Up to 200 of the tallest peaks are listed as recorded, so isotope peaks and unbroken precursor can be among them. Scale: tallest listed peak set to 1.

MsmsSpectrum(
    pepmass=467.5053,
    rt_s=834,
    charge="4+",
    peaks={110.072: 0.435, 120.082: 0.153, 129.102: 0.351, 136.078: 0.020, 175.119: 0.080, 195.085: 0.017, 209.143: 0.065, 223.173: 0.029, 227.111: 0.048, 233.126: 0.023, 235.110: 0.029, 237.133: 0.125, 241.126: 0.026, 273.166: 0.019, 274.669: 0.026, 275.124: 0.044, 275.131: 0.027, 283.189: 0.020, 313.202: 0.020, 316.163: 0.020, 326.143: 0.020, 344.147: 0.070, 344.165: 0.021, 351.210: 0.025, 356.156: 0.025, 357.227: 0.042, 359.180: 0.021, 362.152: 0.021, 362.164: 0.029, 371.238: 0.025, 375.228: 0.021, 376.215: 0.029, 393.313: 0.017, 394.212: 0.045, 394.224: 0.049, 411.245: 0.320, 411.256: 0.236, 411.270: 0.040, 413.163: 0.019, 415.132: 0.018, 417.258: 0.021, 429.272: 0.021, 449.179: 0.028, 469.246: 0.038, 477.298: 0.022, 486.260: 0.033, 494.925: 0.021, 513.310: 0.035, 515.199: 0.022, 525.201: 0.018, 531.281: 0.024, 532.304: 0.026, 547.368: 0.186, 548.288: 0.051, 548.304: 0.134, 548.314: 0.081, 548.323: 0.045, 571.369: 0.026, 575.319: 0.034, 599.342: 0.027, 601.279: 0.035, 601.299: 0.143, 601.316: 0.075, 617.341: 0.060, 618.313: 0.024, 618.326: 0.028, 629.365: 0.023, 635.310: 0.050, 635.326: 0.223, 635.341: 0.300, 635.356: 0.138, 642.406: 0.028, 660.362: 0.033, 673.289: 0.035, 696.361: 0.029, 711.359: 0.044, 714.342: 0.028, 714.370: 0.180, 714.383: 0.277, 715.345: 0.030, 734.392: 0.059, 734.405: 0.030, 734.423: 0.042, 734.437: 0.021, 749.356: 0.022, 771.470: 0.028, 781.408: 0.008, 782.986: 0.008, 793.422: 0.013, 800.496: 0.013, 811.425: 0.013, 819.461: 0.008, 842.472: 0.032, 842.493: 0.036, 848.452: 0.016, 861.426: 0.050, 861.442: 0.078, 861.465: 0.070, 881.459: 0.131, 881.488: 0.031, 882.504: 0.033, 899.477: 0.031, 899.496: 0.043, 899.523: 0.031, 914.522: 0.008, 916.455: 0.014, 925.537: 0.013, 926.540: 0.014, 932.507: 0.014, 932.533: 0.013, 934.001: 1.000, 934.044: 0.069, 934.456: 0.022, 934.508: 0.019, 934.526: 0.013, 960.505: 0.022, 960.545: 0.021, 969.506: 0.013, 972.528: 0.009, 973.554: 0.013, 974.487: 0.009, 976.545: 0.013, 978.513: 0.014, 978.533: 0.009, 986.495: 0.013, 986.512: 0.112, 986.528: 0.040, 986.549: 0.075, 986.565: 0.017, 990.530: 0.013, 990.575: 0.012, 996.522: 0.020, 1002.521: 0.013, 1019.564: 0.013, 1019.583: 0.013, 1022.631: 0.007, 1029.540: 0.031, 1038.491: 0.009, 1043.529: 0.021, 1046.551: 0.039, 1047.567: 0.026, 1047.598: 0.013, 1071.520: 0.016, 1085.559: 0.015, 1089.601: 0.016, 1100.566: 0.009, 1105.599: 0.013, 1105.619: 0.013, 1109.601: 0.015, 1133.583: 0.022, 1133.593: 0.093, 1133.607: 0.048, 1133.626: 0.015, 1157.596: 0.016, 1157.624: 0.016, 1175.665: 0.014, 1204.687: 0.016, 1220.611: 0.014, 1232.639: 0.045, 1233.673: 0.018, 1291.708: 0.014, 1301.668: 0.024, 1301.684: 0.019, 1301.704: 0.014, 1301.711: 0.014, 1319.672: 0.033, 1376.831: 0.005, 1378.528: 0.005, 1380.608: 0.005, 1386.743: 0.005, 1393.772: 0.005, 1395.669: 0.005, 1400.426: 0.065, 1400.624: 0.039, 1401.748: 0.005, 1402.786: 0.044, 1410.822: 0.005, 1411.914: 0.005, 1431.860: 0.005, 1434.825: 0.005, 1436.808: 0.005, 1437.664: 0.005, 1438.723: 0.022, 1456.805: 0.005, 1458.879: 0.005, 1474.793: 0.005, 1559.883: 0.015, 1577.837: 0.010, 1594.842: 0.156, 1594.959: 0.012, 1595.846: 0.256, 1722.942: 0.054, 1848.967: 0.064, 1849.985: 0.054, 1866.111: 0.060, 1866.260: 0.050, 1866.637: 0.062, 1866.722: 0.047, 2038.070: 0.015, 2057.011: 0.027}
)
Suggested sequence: SGKLSRELDFVSHHVR, confident, 99%
Elemental formula: C81H131N27O24; Theoretical neutral mass: 1865.9860 Da; Precursor error: +3.2 ppm; Explained intensity: 41%; Protein's organism: Homo sapiens; Residues the ladder does not order: S1-G2, L4-S5, H14-V15
Matched peaks: 934.001 (precursor²⁺) | 110.072 (imm(H)) | 411.245 (y3) | 635.341 (y5) | 1595.846 (y13 M+1) | 1594.842 (y13) | 120.082 (imm(F)) | 548.304 (y4) | 237.133 (b5²⁺) | 1133.593 (b10) | 175.119 (y1) | 344.147 (internal SHH-H2O) | 617.341 (y5-H2O) | 1722.942 (y14) | 394.224 (y3-NH3) | 1232.639 (b11) | 357.227 (internal LSR) | 986.528 (b9) | 486.260 (b13³⁺) | 882.504 (y7 M+1) | 1319.672 (b12) | 660.362 (b12²⁺) | 881.488 (y7) | 734.405 (y6) | 532.304 (y13³⁺) | 618.313 (y5-NH3) | 531.281 (y4-NH3) | 1301.668 (b12-H2O) | 629.365 (b6) | 1438.723 (b13-H2O) | 362.152 (internal SHH) | 359.180 (y6-NH3²⁺) | 996.522 (y8) | 934.508 (precursor²⁺ M+1) | 273.166 (b3) | 1109.601 (y9) | 978.513 (y8-H2O) | 1291.708 (a12) | 1220.611 (y10-H2O) | 1105.599 (a10) | 969.506 (b9-NH3) | 1577.837 (y13-NH3) | 1456.805 (b13)

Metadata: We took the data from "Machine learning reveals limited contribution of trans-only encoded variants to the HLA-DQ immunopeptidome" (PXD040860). Sample species: Homo sapiens. Protease: none. MS instrument: TripleTOF 5600.